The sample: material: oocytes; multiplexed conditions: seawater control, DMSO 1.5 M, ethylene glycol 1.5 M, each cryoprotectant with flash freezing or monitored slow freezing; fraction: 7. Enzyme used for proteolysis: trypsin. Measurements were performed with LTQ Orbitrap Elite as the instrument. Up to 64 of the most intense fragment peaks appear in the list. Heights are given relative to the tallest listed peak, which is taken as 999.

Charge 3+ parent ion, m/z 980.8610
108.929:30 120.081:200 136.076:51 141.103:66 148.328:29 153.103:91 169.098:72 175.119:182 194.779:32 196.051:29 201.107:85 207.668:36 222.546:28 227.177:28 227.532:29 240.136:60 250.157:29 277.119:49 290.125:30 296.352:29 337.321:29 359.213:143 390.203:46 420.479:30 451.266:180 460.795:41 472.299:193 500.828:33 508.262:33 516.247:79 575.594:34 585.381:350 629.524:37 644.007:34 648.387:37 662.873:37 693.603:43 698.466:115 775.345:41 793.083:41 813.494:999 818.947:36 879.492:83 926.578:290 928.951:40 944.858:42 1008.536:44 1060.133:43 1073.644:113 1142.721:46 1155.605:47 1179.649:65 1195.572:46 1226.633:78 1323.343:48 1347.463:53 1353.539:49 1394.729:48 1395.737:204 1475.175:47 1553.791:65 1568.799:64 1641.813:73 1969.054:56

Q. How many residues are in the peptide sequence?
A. 24 residues.

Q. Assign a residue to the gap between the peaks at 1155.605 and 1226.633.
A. The gap is 71.028, which matches alanine (A), residue mass 71.037.

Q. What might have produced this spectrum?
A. [TMT6plex]-EILLDIFPMSGTPAAFEILSDYIR [confident]

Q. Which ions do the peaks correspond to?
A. 120.081 -> Imm-F | 136.076 -> Imm-Y | 141.103 -> internal PA-CO | 169.098 -> internal PA | 175.119 -> y1 | 227.177 -> internal IL | 240.136 -> internal PAA | 277.119 -> internal FE | 359.213 -> b1 | 390.203 -> internal FEI | 451.266 -> y3 | 472.299 -> b2 | 516.247 -> internal PAAFE | 585.381 -> b3 | 698.466 -> b4 | 813.494 -> b5 | 879.492 -> y7 | 926.578 -> b6 | 1008.536 -> y8 | 1073.644 -> b7 | 1155.605 -> y9 | 1226.633 -> y10 | 1394.729 -> y12

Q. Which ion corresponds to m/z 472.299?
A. That peak, m/z 472.299, is b2: the first 2 residues (EI), charge 1+.

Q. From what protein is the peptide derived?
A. Vitellogenin (MGAL_10B083961, A0A8B6F3S5), residues 417 to 440.

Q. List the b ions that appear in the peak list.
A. b1, b2, b3, b4, b5, b6 and b7.